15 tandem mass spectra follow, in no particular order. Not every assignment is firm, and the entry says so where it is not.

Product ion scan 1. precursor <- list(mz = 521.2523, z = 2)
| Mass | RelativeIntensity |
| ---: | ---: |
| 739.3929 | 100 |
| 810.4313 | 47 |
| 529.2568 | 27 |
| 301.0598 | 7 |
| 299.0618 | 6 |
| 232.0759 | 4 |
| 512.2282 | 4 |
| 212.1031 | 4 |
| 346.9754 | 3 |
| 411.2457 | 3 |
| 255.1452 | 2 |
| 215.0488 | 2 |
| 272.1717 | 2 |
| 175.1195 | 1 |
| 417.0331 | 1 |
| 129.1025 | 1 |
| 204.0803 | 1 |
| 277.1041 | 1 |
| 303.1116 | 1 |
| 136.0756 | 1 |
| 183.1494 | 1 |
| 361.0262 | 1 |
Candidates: {"AC(cam)APLPC(cam)PR": "firm, 99%"}
Peak labels: 175.1195 y1, 272.1717 y2, 529.2568 y4, 739.3929 y6, 810.4313 y7, 232.0759 b2, 303.1116 b3, 255.1452 y2-NH3, 512.2282 y4-NH3, 204.0803 a2

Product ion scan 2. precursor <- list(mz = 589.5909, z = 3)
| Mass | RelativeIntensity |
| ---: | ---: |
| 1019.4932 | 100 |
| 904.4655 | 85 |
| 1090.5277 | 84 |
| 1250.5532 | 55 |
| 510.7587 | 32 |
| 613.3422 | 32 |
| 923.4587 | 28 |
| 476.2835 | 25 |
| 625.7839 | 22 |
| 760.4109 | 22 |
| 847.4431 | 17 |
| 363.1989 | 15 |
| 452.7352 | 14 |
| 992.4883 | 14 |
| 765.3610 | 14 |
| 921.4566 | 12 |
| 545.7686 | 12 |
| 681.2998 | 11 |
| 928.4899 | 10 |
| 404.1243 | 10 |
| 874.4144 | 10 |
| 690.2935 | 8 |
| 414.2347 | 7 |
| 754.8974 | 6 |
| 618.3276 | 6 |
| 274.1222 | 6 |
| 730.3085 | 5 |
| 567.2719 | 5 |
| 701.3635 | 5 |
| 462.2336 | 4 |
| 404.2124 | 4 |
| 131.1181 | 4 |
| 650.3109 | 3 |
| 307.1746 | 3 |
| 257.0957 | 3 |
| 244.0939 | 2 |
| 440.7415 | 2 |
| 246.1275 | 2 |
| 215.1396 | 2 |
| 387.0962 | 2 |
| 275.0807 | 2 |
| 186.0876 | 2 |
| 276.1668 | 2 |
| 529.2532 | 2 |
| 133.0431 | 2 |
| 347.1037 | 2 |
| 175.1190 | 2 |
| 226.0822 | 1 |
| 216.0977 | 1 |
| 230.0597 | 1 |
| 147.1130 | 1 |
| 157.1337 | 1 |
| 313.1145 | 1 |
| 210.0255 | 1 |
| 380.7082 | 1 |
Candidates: {"LC(cam)NEC(cam)ADGSFHLSTR": "firm, 99%"}
Peak labels: 175.1190 y1, 276.1668 y2, 363.1989 y3, 476.2835 y4, 613.3422 y5, 307.1746 y5++, 760.4109 y6, 380.7082 y6++, 847.4431 y7, 904.4655 y8, 452.7352 y8++, 1019.4932 y9, 1090.5277 y10, 545.7686 y10++, 1250.5532 y11, 625.7839 y11++, 274.1222 b2, 681.2998 y12-H2O++, 246.1275 a2, 216.0977 int. NE-CO, 226.0822 int. NE-H2O, 244.0939 int. NE, 275.0807 int. C(cam)N, 347.1037 int. C(cam)AD, 404.1243 int. C(cam)NE, 133.0431 imm(C(cam))

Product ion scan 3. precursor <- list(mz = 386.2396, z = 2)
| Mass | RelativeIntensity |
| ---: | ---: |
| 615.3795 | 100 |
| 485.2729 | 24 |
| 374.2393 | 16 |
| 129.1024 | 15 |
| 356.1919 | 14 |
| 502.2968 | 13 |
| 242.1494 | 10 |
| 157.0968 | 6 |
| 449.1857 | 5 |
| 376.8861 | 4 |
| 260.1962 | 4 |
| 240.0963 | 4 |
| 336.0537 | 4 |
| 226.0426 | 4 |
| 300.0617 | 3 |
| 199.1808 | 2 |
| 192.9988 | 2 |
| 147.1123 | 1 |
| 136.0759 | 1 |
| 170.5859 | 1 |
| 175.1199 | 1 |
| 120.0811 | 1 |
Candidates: {"GVQINIK": "tentative, 55%", "GVIQNIK": "speculative, 25%"}
Peak labels (top candidate): 147.1123 y1, 260.1962 y2, 374.2393 y3, 615.3795 y5, 157.0968 b2, 129.1024 a2, 242.1494 int. QI, 356.1919 int. QIN

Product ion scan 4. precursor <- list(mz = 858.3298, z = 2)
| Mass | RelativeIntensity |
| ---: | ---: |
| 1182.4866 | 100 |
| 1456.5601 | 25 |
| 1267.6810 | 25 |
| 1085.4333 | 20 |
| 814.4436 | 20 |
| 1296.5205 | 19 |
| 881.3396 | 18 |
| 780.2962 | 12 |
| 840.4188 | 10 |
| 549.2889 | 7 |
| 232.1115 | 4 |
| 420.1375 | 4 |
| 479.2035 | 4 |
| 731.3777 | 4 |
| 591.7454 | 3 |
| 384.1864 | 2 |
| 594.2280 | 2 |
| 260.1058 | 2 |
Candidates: {"C(cam)VC(cam)NPGFTGEDC(cam)GSR": "firm, 99%"}
Peak labels: 479.2035 y4, 594.2280 y5, 780.2962 y7, 881.3396 y8, 1085.4333 y10, 1182.4866 y11, 591.7454 y11++, 1296.5205 y12, 1456.5601 y13, 260.1058 b2, 420.1375 b3, 232.1115 a2

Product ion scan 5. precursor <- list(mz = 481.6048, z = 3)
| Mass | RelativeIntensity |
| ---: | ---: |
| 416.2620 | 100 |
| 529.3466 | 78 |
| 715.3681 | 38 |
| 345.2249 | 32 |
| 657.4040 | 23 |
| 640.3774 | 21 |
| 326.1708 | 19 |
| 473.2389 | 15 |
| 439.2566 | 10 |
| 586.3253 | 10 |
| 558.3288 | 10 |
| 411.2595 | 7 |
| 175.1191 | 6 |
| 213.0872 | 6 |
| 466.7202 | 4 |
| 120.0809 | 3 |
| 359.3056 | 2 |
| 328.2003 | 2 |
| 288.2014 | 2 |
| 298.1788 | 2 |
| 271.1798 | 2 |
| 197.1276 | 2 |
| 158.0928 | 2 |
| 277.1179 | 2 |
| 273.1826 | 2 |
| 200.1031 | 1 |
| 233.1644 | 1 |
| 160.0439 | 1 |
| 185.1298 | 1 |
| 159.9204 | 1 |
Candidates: {"LPDIFEAQIAGLR": "firm, 99%"}
Peak labels: 175.1191 y1, 288.2014 y2, 345.2249 y3, 416.2620 y4, 529.3466 y5, 657.4040 y6, 326.1708 b3, 439.2566 b4, 586.3253 b5, 715.3681 b6, 158.0928 y1-NH3, 271.1798 y2-NH3, 328.2003 y3-NH3, 640.3774 y6-NH3, 298.1788 a3, 411.2595 a4, 558.3288 a5, 185.1298 int. IA, 200.1031 int. AQ, 213.0872 int. PD, 277.1179 int. FE, 473.2389 int. PDIF, 120.0809 imm(F)

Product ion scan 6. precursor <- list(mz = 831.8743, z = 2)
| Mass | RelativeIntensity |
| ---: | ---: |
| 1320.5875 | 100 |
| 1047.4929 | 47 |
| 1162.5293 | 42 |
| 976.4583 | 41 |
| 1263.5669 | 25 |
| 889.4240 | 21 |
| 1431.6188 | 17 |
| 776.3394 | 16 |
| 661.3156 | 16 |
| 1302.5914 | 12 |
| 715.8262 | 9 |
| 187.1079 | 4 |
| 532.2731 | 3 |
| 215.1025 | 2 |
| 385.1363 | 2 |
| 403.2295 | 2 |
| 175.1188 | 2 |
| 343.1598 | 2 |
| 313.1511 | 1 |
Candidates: {"DVQGTDASLDEELDR": "firm, 99%"}
Peak labels: 175.1188 y1, 403.2295 y3, 532.2731 y4, 661.3156 y5, 776.3394 y6, 889.4240 y7, 976.4583 y8, 1047.4929 y9, 1162.5293 y10, 1263.5669 y11, 1320.5875 y12, 215.1025 b2, 343.1598 b3, 1431.6188 y13-NH3, 715.8262 y13-H2O++, 187.1079 a2

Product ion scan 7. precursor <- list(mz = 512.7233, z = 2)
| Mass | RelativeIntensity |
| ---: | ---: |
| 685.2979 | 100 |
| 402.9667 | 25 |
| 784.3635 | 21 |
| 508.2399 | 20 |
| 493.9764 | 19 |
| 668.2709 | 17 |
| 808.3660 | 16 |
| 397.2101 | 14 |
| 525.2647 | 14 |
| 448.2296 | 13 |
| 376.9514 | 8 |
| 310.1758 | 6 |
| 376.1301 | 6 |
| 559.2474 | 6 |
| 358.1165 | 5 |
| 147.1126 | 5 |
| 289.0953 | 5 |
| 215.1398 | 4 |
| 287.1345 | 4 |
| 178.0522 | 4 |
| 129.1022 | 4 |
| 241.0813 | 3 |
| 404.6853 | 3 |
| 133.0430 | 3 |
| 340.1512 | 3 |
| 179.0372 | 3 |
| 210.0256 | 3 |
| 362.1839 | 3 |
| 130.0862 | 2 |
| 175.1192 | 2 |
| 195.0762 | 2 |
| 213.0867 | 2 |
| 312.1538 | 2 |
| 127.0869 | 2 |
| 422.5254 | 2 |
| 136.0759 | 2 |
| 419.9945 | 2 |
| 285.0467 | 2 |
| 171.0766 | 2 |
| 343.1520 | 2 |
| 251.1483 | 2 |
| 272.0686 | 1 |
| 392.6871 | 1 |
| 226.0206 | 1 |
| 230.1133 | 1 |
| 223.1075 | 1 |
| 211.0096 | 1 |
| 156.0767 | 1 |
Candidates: {"(pyro)-QEVC(cam)QSYK": "firm, 99%"}
Peak labels: 147.1126 y1, 310.1758 y2, 397.2101 y3, 525.2647 y4, 685.2979 y5, 343.1520 y5++, 784.3635 y6, 392.6871 y6++, 241.0813 b2, 340.1512 b3, 129.1022 y1-H2O, 130.0862 y1-NH3, 508.2399 y4-NH3, 668.2709 y5-NH3, 213.0867 a2, 312.1538 a3, 289.0953 int. C(cam)Q, 358.1165 int. C(cam)QS-H2O, 376.1301 int. C(cam)QS, 133.0430 imm(C(cam)), 136.0759 imm(Y)

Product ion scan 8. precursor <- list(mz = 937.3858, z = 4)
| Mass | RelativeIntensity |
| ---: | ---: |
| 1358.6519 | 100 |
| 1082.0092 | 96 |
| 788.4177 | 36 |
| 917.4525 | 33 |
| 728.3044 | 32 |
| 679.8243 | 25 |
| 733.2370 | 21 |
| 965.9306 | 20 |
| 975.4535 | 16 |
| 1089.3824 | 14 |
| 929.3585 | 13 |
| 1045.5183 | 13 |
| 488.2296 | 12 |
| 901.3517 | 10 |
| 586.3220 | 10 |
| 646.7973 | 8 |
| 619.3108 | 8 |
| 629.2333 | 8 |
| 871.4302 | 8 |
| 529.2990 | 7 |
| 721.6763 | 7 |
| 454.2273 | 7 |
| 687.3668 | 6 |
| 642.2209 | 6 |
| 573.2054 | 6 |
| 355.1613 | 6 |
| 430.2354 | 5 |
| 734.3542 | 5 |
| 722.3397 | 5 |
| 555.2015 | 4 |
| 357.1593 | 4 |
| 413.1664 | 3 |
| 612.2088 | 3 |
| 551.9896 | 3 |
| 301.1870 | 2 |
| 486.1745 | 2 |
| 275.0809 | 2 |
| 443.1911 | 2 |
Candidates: {"NC(cam)PGAEVPEGEC(cam)C(cam)PVC(cam)PDGSESPTDQETTGVEGPK": "good, 90%"}
Peak labels: 301.1870 y3, 430.2354 y4, 529.2990 y5, 586.3220 y6, 687.3668 y7, 788.4177 y8, 917.4525 y9, 1045.5183 y10, 1358.6519 y13, 679.8243 y13++, 965.9306 y19++, 275.0809 b2, 629.2333 b6, 728.3044 b7, 612.2088 b6-NH3, 355.1613 int. PGAE, 357.1593 int. C(cam)PV, 413.1664 int. PEGE, 454.2273 int. PGAEV

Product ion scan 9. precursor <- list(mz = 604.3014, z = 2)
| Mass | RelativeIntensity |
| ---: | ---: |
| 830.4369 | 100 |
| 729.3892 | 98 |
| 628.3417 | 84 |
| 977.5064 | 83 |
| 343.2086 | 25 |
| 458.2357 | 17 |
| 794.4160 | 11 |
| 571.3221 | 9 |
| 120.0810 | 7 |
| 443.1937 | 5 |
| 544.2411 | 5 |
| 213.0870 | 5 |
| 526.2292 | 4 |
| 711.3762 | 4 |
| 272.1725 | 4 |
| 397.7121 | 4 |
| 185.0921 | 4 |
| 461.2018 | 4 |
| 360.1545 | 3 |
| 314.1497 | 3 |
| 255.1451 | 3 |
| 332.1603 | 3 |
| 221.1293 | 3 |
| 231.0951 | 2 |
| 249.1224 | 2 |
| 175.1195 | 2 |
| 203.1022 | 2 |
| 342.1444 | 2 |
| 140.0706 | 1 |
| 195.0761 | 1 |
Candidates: {"ETFTTGLDAPR": "firm, 99%"}
Peak labels: 175.1195 y1, 272.1725 y2, 343.2086 y3, 458.2357 y4, 571.3221 y5, 628.3417 y6, 729.3892 y7, 830.4369 y8, 977.5064 y9, 231.0951 b2, 255.1451 y2-NH3, 711.3762 y7-H2O, 213.0870 b2-H2O, 360.1545 b3-H2O, 461.2018 b4-H2O, 203.1022 a2, 221.1293 int. TF-CO, 249.1224 int. TF, 120.0810 imm(F)

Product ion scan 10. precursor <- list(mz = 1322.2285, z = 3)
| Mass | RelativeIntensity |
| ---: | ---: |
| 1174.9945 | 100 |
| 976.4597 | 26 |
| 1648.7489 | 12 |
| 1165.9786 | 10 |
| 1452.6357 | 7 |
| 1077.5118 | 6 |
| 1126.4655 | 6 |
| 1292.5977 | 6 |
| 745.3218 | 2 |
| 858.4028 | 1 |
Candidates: {"IEC(cam)QDVLDC(cam)ADPVTPPGEC(cam)C(cam)PVC(cam)SQTPGGGNTNFGR": "good, 90%"}
Peak labels: 976.4597 y10, 1077.5118 y11, 1292.5977 y13, 1452.6357 y14, 1648.7489 y16, 1126.4655 y21++, 1174.9945 y22++, 745.3218 b6, 858.4028 b7, 1165.9786 y22-H2O++

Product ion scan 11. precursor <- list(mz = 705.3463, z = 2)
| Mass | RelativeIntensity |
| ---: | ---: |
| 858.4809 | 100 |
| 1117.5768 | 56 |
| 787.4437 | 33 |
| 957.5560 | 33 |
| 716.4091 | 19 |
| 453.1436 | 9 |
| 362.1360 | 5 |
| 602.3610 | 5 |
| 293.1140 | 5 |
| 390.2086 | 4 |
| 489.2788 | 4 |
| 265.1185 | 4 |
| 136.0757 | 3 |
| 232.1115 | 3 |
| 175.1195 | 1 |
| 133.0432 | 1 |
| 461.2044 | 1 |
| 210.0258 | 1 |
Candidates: {"YEC(cam)VAANLVGSAR": "firm, 99%"}
Peak labels: 175.1195 y1, 390.2086 y4, 489.2788 y5, 602.3610 y6, 716.4091 y7, 787.4437 y8, 858.4809 y9, 957.5560 y10, 1117.5768 y11, 293.1140 b2, 453.1436 b3, 265.1185 a2, 133.0432 imm(C(cam)), 136.0757 imm(Y)

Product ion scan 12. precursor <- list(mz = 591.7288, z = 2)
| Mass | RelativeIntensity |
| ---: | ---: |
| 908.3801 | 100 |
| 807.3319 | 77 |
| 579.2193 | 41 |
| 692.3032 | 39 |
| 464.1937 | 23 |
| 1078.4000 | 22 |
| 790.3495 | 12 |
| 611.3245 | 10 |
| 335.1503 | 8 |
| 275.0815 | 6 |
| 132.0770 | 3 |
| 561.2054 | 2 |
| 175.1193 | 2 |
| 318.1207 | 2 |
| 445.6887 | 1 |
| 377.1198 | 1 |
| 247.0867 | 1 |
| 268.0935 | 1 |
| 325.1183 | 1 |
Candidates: {"NC(cam)TDIDEC(cam)R": "firm, 99%"}
Peak labels: 175.1193 y1, 335.1503 y2, 464.1937 y3, 579.2193 y4, 692.3032 y5, 807.3319 y6, 908.3801 y7, 275.0815 b2, 318.1207 y2-NH3, 561.2054 y4-H2O, 445.6887 y7-H2O++, 247.0867 a2

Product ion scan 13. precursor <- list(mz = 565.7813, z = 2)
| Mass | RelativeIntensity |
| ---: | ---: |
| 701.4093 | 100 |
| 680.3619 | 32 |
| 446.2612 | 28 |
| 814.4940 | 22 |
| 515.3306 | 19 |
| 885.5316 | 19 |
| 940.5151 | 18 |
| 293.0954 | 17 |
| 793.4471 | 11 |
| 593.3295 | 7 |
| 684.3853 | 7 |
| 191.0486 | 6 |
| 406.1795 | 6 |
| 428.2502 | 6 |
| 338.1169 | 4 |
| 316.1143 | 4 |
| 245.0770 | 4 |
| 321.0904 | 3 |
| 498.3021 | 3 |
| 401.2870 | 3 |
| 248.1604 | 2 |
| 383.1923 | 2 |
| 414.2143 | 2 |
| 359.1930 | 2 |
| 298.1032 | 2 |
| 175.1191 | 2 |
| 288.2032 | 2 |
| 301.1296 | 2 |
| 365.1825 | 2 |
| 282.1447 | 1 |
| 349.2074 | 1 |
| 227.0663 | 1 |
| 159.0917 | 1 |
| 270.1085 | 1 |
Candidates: unknown

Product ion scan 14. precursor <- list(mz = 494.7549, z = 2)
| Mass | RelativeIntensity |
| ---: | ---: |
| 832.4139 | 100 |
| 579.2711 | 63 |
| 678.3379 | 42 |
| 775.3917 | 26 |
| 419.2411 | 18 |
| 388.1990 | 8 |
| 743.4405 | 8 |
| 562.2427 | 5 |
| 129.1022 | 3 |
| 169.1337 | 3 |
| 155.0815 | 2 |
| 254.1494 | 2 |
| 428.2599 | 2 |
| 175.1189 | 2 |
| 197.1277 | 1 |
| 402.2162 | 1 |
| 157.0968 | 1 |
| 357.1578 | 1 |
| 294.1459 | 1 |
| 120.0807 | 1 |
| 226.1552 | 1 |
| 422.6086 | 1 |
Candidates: no reliable match

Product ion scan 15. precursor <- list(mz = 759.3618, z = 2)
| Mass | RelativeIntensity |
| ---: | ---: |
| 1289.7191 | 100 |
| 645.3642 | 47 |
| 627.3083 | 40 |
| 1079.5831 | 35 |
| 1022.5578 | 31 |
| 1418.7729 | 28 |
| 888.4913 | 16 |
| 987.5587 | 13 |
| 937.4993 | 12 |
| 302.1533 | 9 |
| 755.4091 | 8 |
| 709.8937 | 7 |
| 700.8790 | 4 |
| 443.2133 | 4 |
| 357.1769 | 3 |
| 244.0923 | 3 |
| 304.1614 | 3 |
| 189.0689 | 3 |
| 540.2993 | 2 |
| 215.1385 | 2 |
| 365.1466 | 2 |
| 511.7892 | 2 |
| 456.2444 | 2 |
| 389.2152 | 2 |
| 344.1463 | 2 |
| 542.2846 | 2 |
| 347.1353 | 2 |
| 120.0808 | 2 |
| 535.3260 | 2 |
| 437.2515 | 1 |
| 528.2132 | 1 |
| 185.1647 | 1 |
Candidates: no confident match
Seems to contain ions of: MGLVDQLVEPLGPGLKPPEER [z=3] - 189.0689 b2, 302.1533 b3, 304.1614 y2, 627.3083 y5, 755.4091 y6, 1022.5578 y9, 1079.5831 y10, 1289.7191 y12, 1418.7729 y13

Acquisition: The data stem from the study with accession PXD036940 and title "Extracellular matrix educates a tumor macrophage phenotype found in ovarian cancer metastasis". Derived from Homo sapiens. Protein cleavage by trypsin. The mass spectrometer used for acquisition was Q Exactive.